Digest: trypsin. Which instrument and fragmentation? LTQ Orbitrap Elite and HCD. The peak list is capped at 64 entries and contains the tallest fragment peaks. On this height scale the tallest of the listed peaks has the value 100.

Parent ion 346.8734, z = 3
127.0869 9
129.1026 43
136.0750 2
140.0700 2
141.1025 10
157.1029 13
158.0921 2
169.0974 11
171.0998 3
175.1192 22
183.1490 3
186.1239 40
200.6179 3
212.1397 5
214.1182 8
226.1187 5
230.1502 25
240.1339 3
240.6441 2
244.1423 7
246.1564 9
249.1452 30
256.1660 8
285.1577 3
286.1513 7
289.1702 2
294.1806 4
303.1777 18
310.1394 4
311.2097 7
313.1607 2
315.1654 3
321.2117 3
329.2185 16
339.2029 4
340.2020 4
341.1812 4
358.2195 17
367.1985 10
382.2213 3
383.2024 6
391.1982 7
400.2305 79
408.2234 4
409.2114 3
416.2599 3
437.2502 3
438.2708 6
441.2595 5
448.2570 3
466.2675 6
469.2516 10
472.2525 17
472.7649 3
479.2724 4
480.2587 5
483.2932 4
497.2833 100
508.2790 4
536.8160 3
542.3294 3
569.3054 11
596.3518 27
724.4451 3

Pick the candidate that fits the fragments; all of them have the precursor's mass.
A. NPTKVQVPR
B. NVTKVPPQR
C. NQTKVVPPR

Candidate B, NVTKVPPQR.

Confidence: 99%
Peak identities:
158.09	y1-17
175.12	y1
186.12	a2
200.62	y3^2
212.14	internal TK-18
214.12	b2
226.12	internal PQ
230.15	internal TK
249.15	y4^2
286.15	y2-17
294.18	internal VPP
303.18	y2
311.21	internal VTK-18
315.17	b3
329.22	internal VTK
382.22	y3-18
383.20	y3-17
400.23	y3
479.27	y4-18
480.26	y4-17
497.28	y4
542.33	b5
596.35	y5
724.45	y6